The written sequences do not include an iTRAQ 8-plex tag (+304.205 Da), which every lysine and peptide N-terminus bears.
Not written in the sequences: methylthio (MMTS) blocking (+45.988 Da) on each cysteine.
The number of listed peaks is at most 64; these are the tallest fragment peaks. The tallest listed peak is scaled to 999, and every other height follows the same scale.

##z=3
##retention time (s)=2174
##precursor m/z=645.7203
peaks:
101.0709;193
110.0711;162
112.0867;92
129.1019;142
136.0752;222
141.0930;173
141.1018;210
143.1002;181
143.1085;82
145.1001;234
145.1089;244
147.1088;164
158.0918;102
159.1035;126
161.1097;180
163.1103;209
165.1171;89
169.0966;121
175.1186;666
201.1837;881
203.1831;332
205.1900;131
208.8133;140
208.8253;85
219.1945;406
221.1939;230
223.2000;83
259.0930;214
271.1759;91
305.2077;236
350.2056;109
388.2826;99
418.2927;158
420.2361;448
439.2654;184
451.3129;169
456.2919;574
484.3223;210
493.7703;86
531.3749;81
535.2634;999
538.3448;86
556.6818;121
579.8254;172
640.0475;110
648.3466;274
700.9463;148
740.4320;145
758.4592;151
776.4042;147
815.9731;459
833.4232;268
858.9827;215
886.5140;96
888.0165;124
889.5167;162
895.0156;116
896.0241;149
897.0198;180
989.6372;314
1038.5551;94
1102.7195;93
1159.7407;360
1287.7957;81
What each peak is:
| m/z | ion |
|---|---|
| 175.1186 | y1 +R |
| 456.2919 | y4 +PAI |
| 989.6372 | y6 +TK |
| 1102.7195 | y7 +I |
| 1159.7407 | y8 +G |
| 758.4592 | y11²⁺ +NIE |
| 420.2361 | b1 +D |
| 776.4042 | b4 +NIE |
| 833.4232 | b5 +G |
| 740.4320 | b8²⁺ +ITK |
| 158.0918 | y1-NH3 |
| 271.1759 | y2-NH3 |
| 439.2654 | y4-NH3 |
| 640.0475 | precursor-NH3³⁺ |
| 112.0867 | imm. R-NH3 |
Rank 1: DNIEGITKPAIR (confidence 99%)
Mods: only the fixed ones
Formula: C71[13C]14H147N23[15N]2O25
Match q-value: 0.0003
Protein: Histone H4 (CAMPLR22A2D_LOCUS1956, A0A9R1ER62)
Location: 25-36
Measured neutral mass: 1934.139 Da
Residues whose order the peaks leave open: N2-E4, T7-K8, P9-I11

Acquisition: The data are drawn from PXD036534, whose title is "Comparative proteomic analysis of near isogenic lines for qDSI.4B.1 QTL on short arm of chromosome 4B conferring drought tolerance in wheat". The sample under study is from Triticum aestivum. Near-isogenic wheat lines differing at the drought tolerance QTL qDSI.4B.1 on chromosome 4BS (tolerant versus susceptible isolines) were grown under well-watered or drought stress conditions, and flag leaves were sampled 7 days after anthesis. Leaf proteomes were compared by iTRAQ 8-plex labelling to find proteins behind the tolerance, with three biological replicates. Digestion enzyme: trypsin. MS used: Q Exactive HF.